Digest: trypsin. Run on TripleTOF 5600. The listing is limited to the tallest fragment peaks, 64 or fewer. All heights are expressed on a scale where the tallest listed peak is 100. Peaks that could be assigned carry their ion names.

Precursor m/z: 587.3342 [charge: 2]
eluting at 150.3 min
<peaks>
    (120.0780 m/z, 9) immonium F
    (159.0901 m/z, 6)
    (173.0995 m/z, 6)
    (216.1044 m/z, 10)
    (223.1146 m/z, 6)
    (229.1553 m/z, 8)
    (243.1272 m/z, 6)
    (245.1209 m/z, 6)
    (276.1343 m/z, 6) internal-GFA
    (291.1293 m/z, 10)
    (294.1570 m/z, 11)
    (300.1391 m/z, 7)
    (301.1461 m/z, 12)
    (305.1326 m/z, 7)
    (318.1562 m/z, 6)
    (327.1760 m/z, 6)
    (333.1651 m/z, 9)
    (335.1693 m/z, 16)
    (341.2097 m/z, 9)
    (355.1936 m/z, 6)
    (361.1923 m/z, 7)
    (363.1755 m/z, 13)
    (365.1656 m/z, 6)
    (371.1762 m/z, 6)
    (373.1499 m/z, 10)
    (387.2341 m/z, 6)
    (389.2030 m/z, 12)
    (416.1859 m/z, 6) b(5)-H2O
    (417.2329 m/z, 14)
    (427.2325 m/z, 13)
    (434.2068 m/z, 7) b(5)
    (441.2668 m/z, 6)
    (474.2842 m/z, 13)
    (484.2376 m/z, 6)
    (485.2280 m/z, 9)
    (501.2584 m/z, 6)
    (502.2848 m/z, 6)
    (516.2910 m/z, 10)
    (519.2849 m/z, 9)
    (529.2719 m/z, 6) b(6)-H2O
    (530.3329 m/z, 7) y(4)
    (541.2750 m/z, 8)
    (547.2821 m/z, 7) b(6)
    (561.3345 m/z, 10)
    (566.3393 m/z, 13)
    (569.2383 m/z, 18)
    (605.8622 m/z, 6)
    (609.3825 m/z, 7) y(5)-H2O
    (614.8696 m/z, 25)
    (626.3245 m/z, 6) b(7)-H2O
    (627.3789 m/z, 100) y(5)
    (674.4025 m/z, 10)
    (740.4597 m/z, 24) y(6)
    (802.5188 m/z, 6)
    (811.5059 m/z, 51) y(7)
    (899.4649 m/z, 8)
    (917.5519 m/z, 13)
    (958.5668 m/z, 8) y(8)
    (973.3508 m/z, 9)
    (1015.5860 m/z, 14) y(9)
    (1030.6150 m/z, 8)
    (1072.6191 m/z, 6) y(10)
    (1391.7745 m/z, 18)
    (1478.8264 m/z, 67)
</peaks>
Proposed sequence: TGGFALPILER 0.99
PTMs: none; Calculated monoisotopic mass: 1172.6554 Da; Mass error: -1.3 ppm; Matched intensity: 34%; Backbone bonds with an ion: 7 of 10; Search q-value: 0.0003; Order taken from the database: I8-R11